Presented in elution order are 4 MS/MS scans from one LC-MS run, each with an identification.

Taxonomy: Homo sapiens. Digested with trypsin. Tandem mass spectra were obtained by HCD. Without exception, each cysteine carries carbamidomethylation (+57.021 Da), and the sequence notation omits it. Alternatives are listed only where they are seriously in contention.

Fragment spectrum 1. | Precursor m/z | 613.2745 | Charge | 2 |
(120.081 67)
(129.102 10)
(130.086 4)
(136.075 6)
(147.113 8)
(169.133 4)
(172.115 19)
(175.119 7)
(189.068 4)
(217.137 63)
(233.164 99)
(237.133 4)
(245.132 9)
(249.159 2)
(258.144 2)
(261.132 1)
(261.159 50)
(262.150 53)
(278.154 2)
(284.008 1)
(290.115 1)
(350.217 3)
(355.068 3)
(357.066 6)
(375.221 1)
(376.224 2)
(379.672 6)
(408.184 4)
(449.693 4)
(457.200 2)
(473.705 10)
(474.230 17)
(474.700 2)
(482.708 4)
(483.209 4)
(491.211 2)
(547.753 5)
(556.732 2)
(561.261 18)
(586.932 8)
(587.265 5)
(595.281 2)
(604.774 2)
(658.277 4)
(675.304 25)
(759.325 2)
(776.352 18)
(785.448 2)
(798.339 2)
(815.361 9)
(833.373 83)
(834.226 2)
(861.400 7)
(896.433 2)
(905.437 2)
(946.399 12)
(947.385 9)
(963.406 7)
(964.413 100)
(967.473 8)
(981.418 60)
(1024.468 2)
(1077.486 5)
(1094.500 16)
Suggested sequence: FLMGTNSPDSR with an M+1 precursor (confidence 90%)
Matched peaks: 175.12 (y_1+ +R) | 262.15 (y_2+ +S) | 474.23 (y_4+ +PD) | 561.26 (y_5+ +S) | 675.30 (y_6+ +N) | 776.35 (y_7+ +T) | 833.37 (y_8+ +G) | 964.41 (y_9+ +M) | 482.71 (y_9++) | 261.16 (b_2+ +FL) | 457.20 (y_4-NH3+) | 658.28 (y_6-NH3+) | 759.33 (y_7-NH3+) | 379.67 (y_7-H2O++) | 815.36 (y_8-H2O+) | 408.18 (y_8-H2O++) | 947.39 (y_9-NH3+) | 473.71 (y_9-H2O++) | 946.40 (b_9-NH3+) | 233.16 (a_2+) | 189.07 (internal-MG) | 217.14 (internal-LM-CO) | 245.13 (internal-LM) | 290.12 (internal-MGT) | 120.08 (imm(F)) | 483.21 (y_9++ 13C)

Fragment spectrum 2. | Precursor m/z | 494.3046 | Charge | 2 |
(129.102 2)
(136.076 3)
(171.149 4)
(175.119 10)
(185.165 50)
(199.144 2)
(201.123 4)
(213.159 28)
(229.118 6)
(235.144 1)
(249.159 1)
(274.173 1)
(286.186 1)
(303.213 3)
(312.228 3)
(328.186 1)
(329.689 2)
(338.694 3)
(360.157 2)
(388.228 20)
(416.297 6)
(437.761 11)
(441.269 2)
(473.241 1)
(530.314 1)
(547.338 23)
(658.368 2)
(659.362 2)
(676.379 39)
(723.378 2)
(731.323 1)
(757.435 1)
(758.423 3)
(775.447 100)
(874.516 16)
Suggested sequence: IVVEMIKR (confidence 99%)
Matched peaks: 175.12 (y_1+ +R) | 303.21 (y_2+ +K) | 416.30 (y_3+ +I) | 547.34 (y_4+ +M) | 274.17 (y_4++) | 676.38 (y_5+ +E) | 338.69 (y_5++) | 775.45 (y_6+ +V) | 388.23 (y_6++) | 874.52 (y_7+ +V) | 437.76 (y_7++) | 213.16 (b_2+ +IV) | 312.23 (b_3+ +V) | 441.27 (b_4+ +E) | 286.19 (y_2-NH3+) | 530.31 (y_4-NH3+) | 658.37 (y_5-H2O+) | 329.69 (y_5-H2O++) | 757.44 (y_6-H2O+) | 758.42 (y_6-NH3+) | 185.17 (a_2+) | 171.15 (internal-VV-CO) | 199.14 (internal-VV) | 201.12 (internal-VE-CO) | 229.12 (internal-VE) | 328.19 (internal-VVE) | 360.16 (internal-VEM) | 473.24 (internal-VEMI)

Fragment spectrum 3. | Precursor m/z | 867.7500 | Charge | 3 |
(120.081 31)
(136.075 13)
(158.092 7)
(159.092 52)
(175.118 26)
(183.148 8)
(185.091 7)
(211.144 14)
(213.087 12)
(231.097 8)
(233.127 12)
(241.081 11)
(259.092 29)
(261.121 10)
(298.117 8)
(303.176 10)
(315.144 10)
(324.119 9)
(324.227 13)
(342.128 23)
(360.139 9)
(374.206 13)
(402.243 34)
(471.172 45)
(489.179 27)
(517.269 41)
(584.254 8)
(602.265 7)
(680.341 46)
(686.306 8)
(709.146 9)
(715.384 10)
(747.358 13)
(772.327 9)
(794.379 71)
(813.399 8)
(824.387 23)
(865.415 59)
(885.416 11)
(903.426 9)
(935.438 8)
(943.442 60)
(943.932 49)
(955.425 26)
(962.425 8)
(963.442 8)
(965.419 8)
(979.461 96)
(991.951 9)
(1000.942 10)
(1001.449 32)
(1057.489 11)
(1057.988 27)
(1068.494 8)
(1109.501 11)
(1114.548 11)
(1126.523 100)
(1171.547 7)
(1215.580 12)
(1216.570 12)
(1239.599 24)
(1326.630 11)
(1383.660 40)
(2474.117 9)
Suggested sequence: ETEEITSLWQGSLFNANYDVQR with an M+1 precursor (confidence 90%)
Matched peaks: 175.12 (y_1+ +R) | 303.18 (y_2+ +Q) | 402.24 (y_3+ +V) | 517.27 (y_4+ +D) | 680.34 (y_5+ +Y) | 794.38 (y_6+ +N) | 865.42 (y_7+ +A) | 979.46 (y_8+ +N) | 1126.52 (y_9+ +F) | 1239.60 (y_10+ +L) | 1326.63 (y_11+ +S) | 1383.66 (y_12+ +G) | 231.10 (b_2+ +ET) | 360.14 (b_3+ +E) | 489.18 (b_4+ +E) | 602.27 (b_5+ +I) | 903.43 (b_8+ +TSL) | 158.09 (y_1-NH3+) | 962.43 (y_8-NH3+) | 1109.50 (y_9-NH3+) | 747.36 (y_13-H2O++) | 213.09 (b_2-H2O+) | 342.13 (b_3-H2O+) | 471.17 (b_4-H2O+) | 584.25 (b_5-H2O+) | 772.33 (b_7-H2O+) | 885.42 (b_8-H2O+) | 241.08 (internal-EE-H2O) | 259.09 (internal-EE) | 315.14 (internal-WQ) | 120.08 (imm(F)) | 136.08 (imm(Y)) | 159.09 (imm(W))

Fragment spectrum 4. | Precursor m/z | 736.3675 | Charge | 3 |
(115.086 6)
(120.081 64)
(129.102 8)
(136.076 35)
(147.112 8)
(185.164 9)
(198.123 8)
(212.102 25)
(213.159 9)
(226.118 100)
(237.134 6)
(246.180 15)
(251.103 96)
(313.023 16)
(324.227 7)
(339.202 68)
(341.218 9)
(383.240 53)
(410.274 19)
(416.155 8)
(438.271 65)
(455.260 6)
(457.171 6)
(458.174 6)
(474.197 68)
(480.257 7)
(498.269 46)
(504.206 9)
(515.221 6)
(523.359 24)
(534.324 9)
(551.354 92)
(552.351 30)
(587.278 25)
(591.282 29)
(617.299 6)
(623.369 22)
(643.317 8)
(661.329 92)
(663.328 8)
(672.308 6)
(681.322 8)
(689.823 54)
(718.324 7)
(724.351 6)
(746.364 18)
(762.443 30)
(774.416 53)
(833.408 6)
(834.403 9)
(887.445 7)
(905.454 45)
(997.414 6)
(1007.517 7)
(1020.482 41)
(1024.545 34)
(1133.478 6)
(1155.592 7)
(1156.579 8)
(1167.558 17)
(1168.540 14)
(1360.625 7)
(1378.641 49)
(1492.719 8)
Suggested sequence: DYPQLVLPNFDMLYN[+0.9840]HVK (confidence 99%)
Matched peaks: 147.11 (y_1+ +K) | 246.18 (y_2+ +V) | 383.24 (y_3+ +H) | 498.27 (y_4+ +N[+0.9840]) | 661.33 (y_5+ +Y) | 774.42 (y_6+ +L) | 905.45 (y_7+ +M) | 1020.48 (y_8+ +D) | 1167.56 (y_9+ +F) | 1378.64 (y_11+ +PN) | 689.82 (y_11++) | 746.36 (y_12++ +L) | 504.21 (b_4+) | 617.30 (b_5+ +L) | 129.10 (y_1-H2O+) | 480.26 (y_4-H2O+) | 1360.63 (y_11-H2O+) | 681.32 (y_11-NH3++) | 251.10 (a_2+) | 185.16 (internal-LV-CO) | 198.12 (internal-PQ-CO) | 212.10 (internal-PN) | 213.16 (internal-LV) | 226.12 (internal-PQ) | 237.13 (internal-HV) | 339.20 (internal-PQL) | 341.22 (internal-QLV) | 416.16 (internal-YN[+0.9840]H) | 438.27 (internal-PQLV) | 474.20 (internal-PNFD) | 515.22 (internal-YN[+0.9840]HV) | 551.35 (internal-PQLVL) | 718.32 (internal-PNFDML) | 120.08 (imm(F)) | 136.08 (imm(Y))